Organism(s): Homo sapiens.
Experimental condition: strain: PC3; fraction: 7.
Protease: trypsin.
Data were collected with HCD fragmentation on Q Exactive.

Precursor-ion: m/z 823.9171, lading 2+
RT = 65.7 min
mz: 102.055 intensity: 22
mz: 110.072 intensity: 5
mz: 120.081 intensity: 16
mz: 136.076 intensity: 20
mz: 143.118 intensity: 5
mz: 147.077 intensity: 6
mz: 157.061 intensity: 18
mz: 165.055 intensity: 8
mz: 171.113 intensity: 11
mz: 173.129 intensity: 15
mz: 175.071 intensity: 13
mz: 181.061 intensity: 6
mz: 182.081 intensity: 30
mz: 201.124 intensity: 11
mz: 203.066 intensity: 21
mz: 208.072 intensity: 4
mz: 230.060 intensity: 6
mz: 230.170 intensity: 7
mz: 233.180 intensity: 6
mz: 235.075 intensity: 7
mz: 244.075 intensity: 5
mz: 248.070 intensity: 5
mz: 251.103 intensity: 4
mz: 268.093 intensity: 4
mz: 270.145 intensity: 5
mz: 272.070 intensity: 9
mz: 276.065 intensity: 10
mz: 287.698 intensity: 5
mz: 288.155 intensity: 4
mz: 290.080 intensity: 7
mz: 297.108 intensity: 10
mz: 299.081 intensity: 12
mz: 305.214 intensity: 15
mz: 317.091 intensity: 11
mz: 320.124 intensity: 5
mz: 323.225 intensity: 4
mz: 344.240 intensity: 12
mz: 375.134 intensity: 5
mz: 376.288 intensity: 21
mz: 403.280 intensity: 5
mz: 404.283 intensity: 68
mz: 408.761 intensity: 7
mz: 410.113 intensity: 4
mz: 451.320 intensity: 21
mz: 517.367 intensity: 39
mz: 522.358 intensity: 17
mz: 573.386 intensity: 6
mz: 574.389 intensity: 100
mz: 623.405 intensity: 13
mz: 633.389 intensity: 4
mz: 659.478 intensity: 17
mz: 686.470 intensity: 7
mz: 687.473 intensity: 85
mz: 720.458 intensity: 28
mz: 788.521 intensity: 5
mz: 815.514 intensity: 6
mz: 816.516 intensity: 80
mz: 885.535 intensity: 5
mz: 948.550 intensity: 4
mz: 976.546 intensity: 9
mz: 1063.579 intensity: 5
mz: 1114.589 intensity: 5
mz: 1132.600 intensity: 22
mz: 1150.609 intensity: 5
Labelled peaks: 182.081 y1, 297.108 y2, 404.283 b1, 517.367 b2, 574.389 b3, 687.473 b4, 816.516 b5, 976.546 b6, 1063.579 b7, 1150.609 b8, 1132.600 b8-H2O, 376.288 a1, 659.478 a4, 788.521 a5, 948.550 a6, 143.118 internal-IG-CO, 147.077 internal-SS-CO, 157.061 internal-SS-H2O, 171.113 internal-IG, 173.129 internal-SI-CO, 175.071 internal-SS, 201.124 internal-SI, 203.066 internal-SD, 230.060 internal-C[+57.0215]S-H2O, 248.070 internal-C[+57.0215]S, 270.145 internal-SSI-H2O, 272.070 internal-EC[+57.0215]-H2O, 288.155 internal-SSI, 290.080 internal-EC[+57.0215], 102.055 E immonium, 136.076 Y immonium, 305.214 intact tag
Match: [+304.2071]-VIGIEC[+57.0215]SSISDY, probability 99%
PTMs: a TMTpro tag on the N-terminus and carbamidomethylation on C6
Chemical formula: C65[13C]7H116N14[15N]2O25S
Theoretical neutral mass: 1645.8194 Da
Precursor mass error: +0.2 ppm
Bonds covered: 10 of 11
Protein's organism: Homo sapiens
Observed mass: 1645.820 Da
Residues the ladder does not order: I9-S10